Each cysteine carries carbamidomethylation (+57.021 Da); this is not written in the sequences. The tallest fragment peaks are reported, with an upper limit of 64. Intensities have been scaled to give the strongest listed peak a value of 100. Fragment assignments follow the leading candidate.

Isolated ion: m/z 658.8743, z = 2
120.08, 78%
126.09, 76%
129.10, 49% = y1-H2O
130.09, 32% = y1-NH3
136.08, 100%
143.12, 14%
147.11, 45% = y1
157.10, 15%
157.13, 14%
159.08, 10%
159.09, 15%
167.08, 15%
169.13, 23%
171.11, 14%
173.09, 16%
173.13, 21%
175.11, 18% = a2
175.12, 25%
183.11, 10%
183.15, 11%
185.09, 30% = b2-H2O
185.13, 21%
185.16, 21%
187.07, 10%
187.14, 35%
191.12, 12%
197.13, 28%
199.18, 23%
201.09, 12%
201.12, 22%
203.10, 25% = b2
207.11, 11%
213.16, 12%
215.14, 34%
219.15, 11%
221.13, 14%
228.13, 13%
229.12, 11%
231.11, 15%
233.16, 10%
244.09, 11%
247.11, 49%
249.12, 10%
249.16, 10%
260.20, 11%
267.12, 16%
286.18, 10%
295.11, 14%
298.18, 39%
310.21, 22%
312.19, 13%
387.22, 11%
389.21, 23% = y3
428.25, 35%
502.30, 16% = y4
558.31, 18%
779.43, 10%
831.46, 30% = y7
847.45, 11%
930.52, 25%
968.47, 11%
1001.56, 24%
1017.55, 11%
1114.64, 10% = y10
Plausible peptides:
- TTVAIDTILNQK [0.90]
PTMs: none | Formula: C57H101N15O20 | Precursor mass error: -0.5 ppm | Share of listed intensity explained: 20% | Cleavages seen: 5 of 11 | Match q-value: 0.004 | Order not fixed by the main ion series: V3-I5, D6-I8, N10-Q11

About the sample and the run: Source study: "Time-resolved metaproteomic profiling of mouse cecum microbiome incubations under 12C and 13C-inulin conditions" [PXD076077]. The protein sample was treated with trypsin for digestion. Instrument = Orbitrap Fusion; fragmentation = HCD.